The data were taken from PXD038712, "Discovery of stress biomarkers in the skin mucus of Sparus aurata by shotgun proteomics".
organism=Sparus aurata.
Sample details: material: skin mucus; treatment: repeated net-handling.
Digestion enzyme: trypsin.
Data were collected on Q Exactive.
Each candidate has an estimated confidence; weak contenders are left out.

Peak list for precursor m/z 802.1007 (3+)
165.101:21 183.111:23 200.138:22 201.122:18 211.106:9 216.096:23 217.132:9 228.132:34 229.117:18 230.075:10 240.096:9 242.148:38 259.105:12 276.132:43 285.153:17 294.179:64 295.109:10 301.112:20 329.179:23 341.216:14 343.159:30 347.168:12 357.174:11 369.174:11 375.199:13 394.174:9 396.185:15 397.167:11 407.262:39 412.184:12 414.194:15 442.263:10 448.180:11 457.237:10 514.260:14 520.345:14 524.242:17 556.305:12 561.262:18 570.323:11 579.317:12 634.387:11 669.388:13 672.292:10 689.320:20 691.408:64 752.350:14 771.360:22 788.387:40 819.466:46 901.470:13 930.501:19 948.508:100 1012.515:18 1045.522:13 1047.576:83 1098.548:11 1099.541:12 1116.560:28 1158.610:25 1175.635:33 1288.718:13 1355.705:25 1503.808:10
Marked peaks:
183.111  internal-LS-H2O
200.138  a2
201.122  internal-LS
211.106  b2-NH3
216.096  internal-SGA
228.132  b2
229.117  internal-VE
230.075  internal-ND
242.148  internal-LQ
276.132  internal-FQ
285.153  internal-GNL
294.179  y2
301.112  internal-NDA
329.179  internal-LSGA
341.216  internal-QVL
343.159  b3
347.168  internal-AFQ
357.174  internal-QVE
375.199  internal-FQV
396.185  b4-H2O
397.167  b4-NH3
407.262  y3
414.194  b4
448.180  internal-NDAF
520.345  y4
561.262  b5
579.317  y10-H2O++
634.387  y5
672.292  b6-NH3
689.320  b6
691.408  y6
771.360  b7-NH3
788.387  b7
819.466  y7
901.470  b8
930.501  y8-H2O
948.508  y8
1045.522  b10
1047.576  y9
1098.548  b11-H2O
1099.541  b11-NH3
1116.560  b11
1158.610  y10-NH3
1175.635  y10
1288.718  y11
1503.808  y14
Peptide: LNDAFQVLSGALQVEQGNLLFK (0.99)
Elemental formula: C109H174N28O33
Theoretical neutral mass: 2403.2798 Da
Intensity explained: 83%
Bond coverage: 18 of 21
Species: Sparus aurata
Precursor neutral mass: 2403.280 Da
Order not fixed by the main ion series: L1-N2, S9-G10, F21-K22